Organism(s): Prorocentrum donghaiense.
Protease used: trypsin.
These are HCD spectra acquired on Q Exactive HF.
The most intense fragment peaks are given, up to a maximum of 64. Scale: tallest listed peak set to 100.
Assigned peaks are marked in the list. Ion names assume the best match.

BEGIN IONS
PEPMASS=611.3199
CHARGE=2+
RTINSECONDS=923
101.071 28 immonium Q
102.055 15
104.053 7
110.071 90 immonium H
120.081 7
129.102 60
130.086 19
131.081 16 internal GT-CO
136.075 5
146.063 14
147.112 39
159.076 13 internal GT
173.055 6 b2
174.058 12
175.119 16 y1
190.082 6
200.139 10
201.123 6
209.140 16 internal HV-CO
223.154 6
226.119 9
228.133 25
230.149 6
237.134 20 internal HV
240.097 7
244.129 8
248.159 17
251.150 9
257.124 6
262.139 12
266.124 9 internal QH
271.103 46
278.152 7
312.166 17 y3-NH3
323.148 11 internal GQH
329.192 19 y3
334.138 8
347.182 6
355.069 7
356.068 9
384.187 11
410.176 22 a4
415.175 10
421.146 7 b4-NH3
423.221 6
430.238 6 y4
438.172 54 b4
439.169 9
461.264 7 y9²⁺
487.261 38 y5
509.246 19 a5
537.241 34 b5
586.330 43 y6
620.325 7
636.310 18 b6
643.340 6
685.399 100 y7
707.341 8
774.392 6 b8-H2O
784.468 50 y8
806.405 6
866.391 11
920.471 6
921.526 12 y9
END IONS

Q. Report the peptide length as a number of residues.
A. The peptide is 12 residues long.

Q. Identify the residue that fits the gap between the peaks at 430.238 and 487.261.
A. A residue mass of 57.021, that of glycine (G), matches the observed gap of 57.023.

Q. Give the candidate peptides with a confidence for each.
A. DGQHVVVGTPGR
ID confidence: near certain, 99%